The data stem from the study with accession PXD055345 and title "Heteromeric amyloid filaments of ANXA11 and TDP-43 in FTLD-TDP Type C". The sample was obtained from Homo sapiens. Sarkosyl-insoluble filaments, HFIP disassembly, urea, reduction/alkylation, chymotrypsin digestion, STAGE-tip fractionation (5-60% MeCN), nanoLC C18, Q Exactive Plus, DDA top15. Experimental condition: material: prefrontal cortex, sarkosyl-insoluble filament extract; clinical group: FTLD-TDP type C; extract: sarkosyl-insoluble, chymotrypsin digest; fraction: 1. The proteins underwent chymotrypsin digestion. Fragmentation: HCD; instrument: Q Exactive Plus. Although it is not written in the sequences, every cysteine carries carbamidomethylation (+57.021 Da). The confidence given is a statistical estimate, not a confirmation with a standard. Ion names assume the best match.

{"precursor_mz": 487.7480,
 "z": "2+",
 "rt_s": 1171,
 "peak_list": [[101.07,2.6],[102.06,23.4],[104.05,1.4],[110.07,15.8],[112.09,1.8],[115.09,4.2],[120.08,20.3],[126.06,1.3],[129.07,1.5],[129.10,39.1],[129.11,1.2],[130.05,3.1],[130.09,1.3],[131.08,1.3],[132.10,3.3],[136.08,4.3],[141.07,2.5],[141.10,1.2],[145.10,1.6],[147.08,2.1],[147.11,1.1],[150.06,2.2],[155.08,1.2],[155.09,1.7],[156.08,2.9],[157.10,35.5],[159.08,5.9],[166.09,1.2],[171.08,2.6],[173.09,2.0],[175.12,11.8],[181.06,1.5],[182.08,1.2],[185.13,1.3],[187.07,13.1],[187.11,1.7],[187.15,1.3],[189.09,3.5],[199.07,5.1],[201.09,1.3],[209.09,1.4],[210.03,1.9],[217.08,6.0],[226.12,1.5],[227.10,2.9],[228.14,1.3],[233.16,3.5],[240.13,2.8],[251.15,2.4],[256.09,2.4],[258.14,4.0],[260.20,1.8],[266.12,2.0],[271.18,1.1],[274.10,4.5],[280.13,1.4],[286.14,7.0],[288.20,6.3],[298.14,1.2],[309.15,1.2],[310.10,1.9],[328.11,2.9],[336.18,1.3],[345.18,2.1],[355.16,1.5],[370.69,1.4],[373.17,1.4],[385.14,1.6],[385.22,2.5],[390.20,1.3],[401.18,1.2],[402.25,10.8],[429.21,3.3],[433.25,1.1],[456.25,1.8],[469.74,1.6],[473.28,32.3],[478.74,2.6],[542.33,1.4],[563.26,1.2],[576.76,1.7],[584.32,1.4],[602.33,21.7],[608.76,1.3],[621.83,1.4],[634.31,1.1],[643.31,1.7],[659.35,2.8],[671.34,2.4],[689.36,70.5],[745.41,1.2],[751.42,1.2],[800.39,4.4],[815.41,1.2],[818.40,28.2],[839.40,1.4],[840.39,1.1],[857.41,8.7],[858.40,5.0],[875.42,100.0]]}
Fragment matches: 102.06 = E immonium, 112.09 = R-NH3 immonium, 129.10 = a2, 129.11 = R immonium, 157.10 = b2, 159.08 = internal-GE-CO, 173.09 = internal-EA-CO, 175.12 = y1, 187.07 = internal-GE, 189.09 = internal-ES-CO, 199.07 = internal-ES-H2O, 201.09 = internal-EA, 217.08 = internal-ES, 228.14 = internal-NI, 256.09 = internal-GES-H2O, 258.14 = a3, 271.18 = y2-NH3, 274.10 = internal-GES, 286.14 = b3, 288.20 = y2, 336.18 = y6-H2O++, 345.18 = y6++, 355.16 = b4-H2O, 373.17 = b4, 385.22 = y3-NH3, 402.25 = y3, 429.21 = y8-H2O++, 456.25 = y4-NH3, 473.28 = y4, 478.74 = p-H2O++, 584.32 = y5-H2O, 602.33 = y5, 671.34 = y6-H2O, 689.36 = y6, 818.40 = y7, 857.41 = y8-H2O, 858.40 = y8-NH3, 875.42 = y8
Candidate sequences:
  VGESEANIR	almost certain
Modified residues: none
Chemical formula: C39H67N13O16
Share of listed intensity explained: 76%
Protein: Vesicle-fusing ATPase (NSF, P46459)
Position in protein: 295-303
Neutral mass: 973.481 Da
Specificity: one end was not made by the enzyme
Order not fixed by the main ion series: none